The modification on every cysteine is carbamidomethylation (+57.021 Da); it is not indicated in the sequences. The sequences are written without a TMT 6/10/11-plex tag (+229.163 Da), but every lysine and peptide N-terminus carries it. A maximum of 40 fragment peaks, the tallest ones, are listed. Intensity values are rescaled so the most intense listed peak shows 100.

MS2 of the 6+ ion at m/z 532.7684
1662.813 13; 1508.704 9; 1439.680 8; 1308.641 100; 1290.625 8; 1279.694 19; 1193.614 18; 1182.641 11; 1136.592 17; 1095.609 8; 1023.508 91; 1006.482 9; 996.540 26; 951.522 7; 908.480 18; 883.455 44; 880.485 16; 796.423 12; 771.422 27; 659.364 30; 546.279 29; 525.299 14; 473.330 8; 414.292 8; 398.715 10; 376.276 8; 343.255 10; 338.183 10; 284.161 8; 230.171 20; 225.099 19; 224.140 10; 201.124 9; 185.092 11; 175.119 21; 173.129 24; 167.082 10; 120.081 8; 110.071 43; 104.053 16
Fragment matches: y1 175.119, y4 546.279, y5 659.364, y6 796.423, y6^2 398.715, y7 883.455, y8 996.540, y9 1095.609, y10 1182.641, y11 1279.694, b1 343.255, b2 414.292, b5 771.422, b6 908.480, b7 1023.508, b8 1136.592, b9 1193.614, b10 1308.641, b11 1439.680, b10-H2O 1290.625, b12-H2O 1508.704, a6 880.485, int PS-H2O 167.082, int TV-CO 173.129, int PS 185.092, int TV 201.124, int SH 225.099, int PSV 284.161, int ISH 338.183, imm M 104.053, imm H 110.071, imm F 120.081, tag ion 230.171
Assignment: IAQNDHDLGDMSTVADPSVISHLFSHR (confidence 0.99)
Modified residues: only the fixed ones | Matched intensity: 91% | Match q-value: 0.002 | Species: Homo sapiens | Observed mass: 3190.567 Da | Order not fixed by the main ion series: Q3-D5, S12-D16, F24-H26

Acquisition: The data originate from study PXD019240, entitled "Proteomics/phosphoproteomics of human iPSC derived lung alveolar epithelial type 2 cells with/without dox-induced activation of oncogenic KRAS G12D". Source species: Homo sapiens. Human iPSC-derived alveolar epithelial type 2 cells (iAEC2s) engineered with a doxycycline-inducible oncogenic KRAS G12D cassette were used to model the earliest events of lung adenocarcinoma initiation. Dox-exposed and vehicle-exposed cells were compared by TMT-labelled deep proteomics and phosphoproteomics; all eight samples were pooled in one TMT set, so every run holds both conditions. Experimental condition: strain: iPSC line with NKX2-1 GFP and SFTPC tdTomato reporters; material: iPSC-derived alveolar epithelial type 2 cells; genotype: doxycycline-inducible KRAS G12D in AAVS1; extract: whole proteome; tmt mix: doxycycline vs vehicle. The proteins were cleaved with trypsin. The mass spectrometer was Q Exactive HF-X. Note that fragments of known charge are reported as if singly charged.